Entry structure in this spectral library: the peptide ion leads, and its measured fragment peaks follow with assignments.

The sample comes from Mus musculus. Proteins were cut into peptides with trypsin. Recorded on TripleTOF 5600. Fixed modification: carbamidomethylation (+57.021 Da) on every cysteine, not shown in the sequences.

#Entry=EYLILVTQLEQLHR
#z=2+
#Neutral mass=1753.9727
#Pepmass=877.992
m/z & intensité & attribution \\
110.071 & 11.4 & immonium H \\
136.075 & 12.3 & immonium Y \\
175.117 & 16.1 & y1 \\
199.181 & 16.1 & internal LI-CO \\
227.176 & 21.2 & internal LI \\
230.113 & 13.3 & internal TQ \\
247.104 & 20.9 &  \\
252.146 & 17.1 &  \\
265.120 & 63.3 & a2 \\
275.105 & 13.3 & b2-H2O \\
277.153 & 16.1 & internal YL \\
293.114 & 68.6 & b2 \\
298.142 & 12.4 &  \\
312.185 & 14.2 &  \\
361.173 & 10.8 &  \\
373.186 & 10.5 &  \\
388.179 & 14.2 & b3-H2O \\
388.197 & 13.3 &  \\
406.197 & 53.9 & b3 \\
425.264 & 13.4 & y3 \\
501.268 & 15.2 & b4-H2O \\
519.284 & 27.5 & b4 \\
553.327 & 19.2 & y4 \\
682.368 & 17.1 & y5 \\
795.432 & 12.4 & y6 \\
795.464 & 11.3 &  \\
906.470 & 13.2 & y7-NH3 \\
923.485 & 14.2 &  \\
923.520 & 13.3 & y7 \\
1007.521 & 13.3 & y8-NH3 \\
1024.524 & 26.8 &  \\
1024.556 & 66.5 & y8 \\
1024.595 & 29.4 &  \\
1123.574 & 13.4 &  \\
1123.614 & 100.0 & y9 \\
1123.652 & 14.3 &  \\
1236.678 & 46.6 &  \\
1236.712 & 63.0 & y10 \\
1349.774 & 18.0 & y11 \\
1349.815 & 16.1 &  \\
$$$$
Posterior probability: 99%

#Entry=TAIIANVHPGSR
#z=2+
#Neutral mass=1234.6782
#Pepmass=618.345
m/z & intensité & attribution \\
110.073 & 7.3 & immonium H \\
145.099 & 11.6 & a2 \\
173.093 & 20.7 & b2 \\
175.118 & 4.1 & y1 \\
185.130 & 3.9 & internal AI \\
199.182 & 4.9 &  \\
227.178 & 5.3 &  \\
235.120 & 6.9 & internal HP \\
241.156 & 9.3 &  \\
268.170 & 4.1 & b3-H2O \\
286.175 & 35.3 & b3 \\
299.169 & 4.1 & internal IAN \\
339.200 & 4.3 &  \\
351.178 & 3.9 & internal NVH \\
394.225 & 5.9 &  \\
398.240 & 7.3 & internal IANV \\
399.198 & 19.9 & y4-NH3 \\
399.266 & 4.3 & b4 \\
416.224 & 79.4 & y4 \\
419.223 & 4.5 & y8++ \\
422.215 & 9.9 & internal ANVH \\
470.300 & 3.7 & b5 \\
475.761 & 5.3 & y9++ \\
518.246 & 5.3 &  \\
535.270 & 11.3 & y5-H2O \\
535.302 & 4.5 &  \\
553.264 & 9.1 &  \\
553.284 & 35.3 & y5 \\
652.354 & 15.6 & y6 \\
749.352 & 4.2 &  \\
766.390 & 57.4 & y7 \\
819.409 & 3.9 & y8-H2O \\
820.393 & 4.7 &  \\
820.415 & 6.1 & y8-NH3 \\
837.428 & 100.0 & y8 \\
837.470 & 8.6 &  \\
933.487 & 6.5 & y9-NH3 \\
950.504 & 50.8 & y9 \\
950.542 & 15.4 &  \\
1063.592 & 15.6 & y10 \\
$$$$
Posterior probability: 99%

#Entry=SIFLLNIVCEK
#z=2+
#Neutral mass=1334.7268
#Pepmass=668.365
m/z & intensité & attribution \\
110.071 & 59.9 &  \\
120.080 & 100.0 & immonium F \\
129.102 & 33.4 & y1-H2O \\
136.076 & 52.4 &  \\
173.128 & 44.1 & a2 \\
175.113 & 28.2 &  \\
175.125 & 32.1 &  \\
200.139 & 32.3 &  \\
201.123 & 87.7 & b2 \\
228.133 & 49.5 &  \\
233.164 & 72.3 &  \\
258.147 & 36.3 & y2-H2O \\
261.158 & 59.5 &  \\
303.167 & 43.9 &  \\
341.217 & 40.3 & internal LLN \\
348.193 & 76.2 & b3 \\
375.238 & 32.3 &  \\
383.171 & 30.4 &  \\
436.182 & 72.1 & y3 \\
436.198 & 44.1 &  \\
476.254 & 40.3 &  \\
504.284 & 28.2 &  \\
505.284 & 29.3 &  \\
535.246 & 40.1 & y4 \\
535.266 & 32.1 &  \\
573.287 & 62.4 &  \\
573.318 & 36.4 &  \\
617.301 & 32.3 &  \\
633.322 & 56.4 &  \\
648.332 & 37.4 & y5 \\
734.381 & 49.6 &  \\
762.384 & 60.1 & y6 \\
774.330 & 36.3 &  \\
875.450 & 48.2 & y7 \\
877.442 & 26.3 &  \\
988.410 & 46.5 &  \\
988.540 & 48.0 & y8 \\
1135.639 & 53.5 & y9 \\
1170.514 & 57.4 &  \\
1189.577 & 26.3 &  \\
$$$$
Posterior probability: 99%

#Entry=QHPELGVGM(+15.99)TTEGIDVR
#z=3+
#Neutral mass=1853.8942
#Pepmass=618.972
m/z & intensité & attribution \\
130.085 & 3.7 &  \\
136.076 & 15.2 &  \\
147.111 & 4.3 &  \\
175.119 & 4.4 & y1 \\
185.165 & 23.1 &  \\
198.089 & 3.3 &  \\
199.105 & 3.2 &  \\
213.160 & 7.3 &  \\
220.118 & 6.0 &  \\
227.103 & 4.9 &  \\
233.128 & 3.2 &  \\
248.116 & 5.8 & b2-H2O \\
249.099 & 7.4 & b2-NH3 \\
260.198 & 3.8 &  \\
270.184 & 3.3 &  \\
274.186 & 21.7 & y2 \\
278.111 & 3.1 &  \\
279.133 & 100.0 &  \\
340.186 & 3.2 & internal PEL \\
395.176 & 10.3 &  \\
419.168 & 3.4 &  \\
468.273 & 3.5 &  \\
548.211 & 4.2 &  \\
559.310 & 3.4 &  \\
559.327 & 4.3 & y5 \\
662.321 & 3.5 & b6 \\
688.358 & 7.2 & y6 \\
772.304 & 4.2 &  \\
789.417 & 4.4 & y7 \\
807.333 & 3.3 &  \\
818.414 & 3.1 & b8 \\
890.448 & 3.7 & y8 \\
971.404 & 3.3 &  \\
1008.467 & 3.3 &  \\
1084.458 & 3.1 &  \\
1085.439 & 3.4 &  \\
1167.465 & 8.9 &  \\
1184.518 & 3.2 &  \\
1186.511 & 3.7 &  \\
1284.564 & 8.9 &  \\
$$$$
Posterior probability: 99%